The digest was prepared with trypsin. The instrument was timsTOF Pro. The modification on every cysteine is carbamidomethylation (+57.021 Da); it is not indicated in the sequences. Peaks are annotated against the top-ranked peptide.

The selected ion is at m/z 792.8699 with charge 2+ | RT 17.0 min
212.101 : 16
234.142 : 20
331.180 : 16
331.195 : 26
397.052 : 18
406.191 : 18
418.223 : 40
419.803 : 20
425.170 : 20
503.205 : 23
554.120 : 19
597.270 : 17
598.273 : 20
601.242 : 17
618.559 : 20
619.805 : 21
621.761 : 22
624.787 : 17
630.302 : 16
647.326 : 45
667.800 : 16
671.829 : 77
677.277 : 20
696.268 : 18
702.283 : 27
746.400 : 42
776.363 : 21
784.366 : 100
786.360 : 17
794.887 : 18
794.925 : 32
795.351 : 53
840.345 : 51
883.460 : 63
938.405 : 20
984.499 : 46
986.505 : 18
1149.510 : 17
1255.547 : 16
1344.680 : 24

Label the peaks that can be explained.
212.101 -> int PN | 234.142 -> y2 | 331.195 -> y3 | 418.223 -> y4 | 597.270 -> int PNFTH | 601.242 -> b5 | 630.302 -> y6-17 | 647.326 -> y6 | 667.800 -> b12-17^2+ | 671.829 -> y12^2+ | 702.283 -> b6 | 746.400 -> y7 | 784.366 -> precursor-17^2+ | 883.460 -> y8 | 938.405 -> b8 | 984.499 -> y9 | 1149.510 -> b10-18

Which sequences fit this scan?
(pyro)-QMPNFTHVQTSPSK
Est. probability: 99%

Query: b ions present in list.
b5, b6 and b8.

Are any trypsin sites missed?
Missed cleavages: none.

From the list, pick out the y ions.
y2, y3, y4, y6, y7, y8, y9 and y12.